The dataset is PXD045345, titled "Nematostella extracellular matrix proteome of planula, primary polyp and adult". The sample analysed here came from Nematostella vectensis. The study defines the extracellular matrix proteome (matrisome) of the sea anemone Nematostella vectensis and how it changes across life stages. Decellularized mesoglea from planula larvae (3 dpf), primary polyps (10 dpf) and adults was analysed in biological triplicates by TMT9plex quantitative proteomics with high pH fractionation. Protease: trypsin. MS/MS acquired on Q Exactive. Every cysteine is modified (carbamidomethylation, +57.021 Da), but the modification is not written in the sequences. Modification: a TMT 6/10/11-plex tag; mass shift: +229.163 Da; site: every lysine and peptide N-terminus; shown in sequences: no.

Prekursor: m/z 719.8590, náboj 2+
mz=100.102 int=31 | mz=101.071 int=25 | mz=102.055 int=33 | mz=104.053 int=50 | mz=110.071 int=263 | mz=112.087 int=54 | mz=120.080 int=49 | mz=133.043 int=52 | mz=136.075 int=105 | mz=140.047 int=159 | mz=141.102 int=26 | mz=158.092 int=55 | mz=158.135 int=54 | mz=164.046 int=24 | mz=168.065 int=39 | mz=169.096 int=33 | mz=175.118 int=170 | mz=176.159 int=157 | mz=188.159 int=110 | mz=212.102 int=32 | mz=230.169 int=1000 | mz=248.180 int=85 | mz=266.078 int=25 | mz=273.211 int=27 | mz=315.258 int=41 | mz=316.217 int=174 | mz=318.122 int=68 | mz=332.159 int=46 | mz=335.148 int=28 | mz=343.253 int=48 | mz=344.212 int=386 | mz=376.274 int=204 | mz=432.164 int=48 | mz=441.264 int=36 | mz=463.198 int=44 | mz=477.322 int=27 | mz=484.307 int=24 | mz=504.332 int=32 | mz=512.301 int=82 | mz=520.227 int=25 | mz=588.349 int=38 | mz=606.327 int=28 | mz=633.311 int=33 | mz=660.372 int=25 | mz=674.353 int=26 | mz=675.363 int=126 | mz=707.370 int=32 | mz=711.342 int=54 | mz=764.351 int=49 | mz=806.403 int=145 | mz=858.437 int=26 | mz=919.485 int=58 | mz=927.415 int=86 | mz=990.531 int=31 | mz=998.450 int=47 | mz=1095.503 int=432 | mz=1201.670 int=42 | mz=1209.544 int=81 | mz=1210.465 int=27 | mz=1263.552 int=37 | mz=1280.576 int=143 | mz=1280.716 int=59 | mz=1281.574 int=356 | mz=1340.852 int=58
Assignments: intact tag 230.169; y9 1095.503; b1 344.212; a1 316.217; y1 175.118; b5 806.403; b4 675.363; imm Y 136.075; y7 927.415; b3 512.301; y2-NH3 318.122; b6 919.485; y1-NH3 158.092; imm R-NH3 112.087; precursor-NH3^2+ 711.342; imm C(cam) 133.043; imm M 104.053; y6 764.351; y3-NH3 432.164; y8 998.450; int PAY 332.159; int PAYM 463.198; b2 441.264; y5 633.311; b7 990.531; y2 335.148; y4 520.227; a3 484.307
First choice: NPAYMLANCR - 99%
Modifications: only the fixed ones
Formula: C58[13C]4H100N17[15N]O17S2
Explained intensity: 58%
Organism: Nematostella vectensis
Precursor neutral mass: 1437.703 Da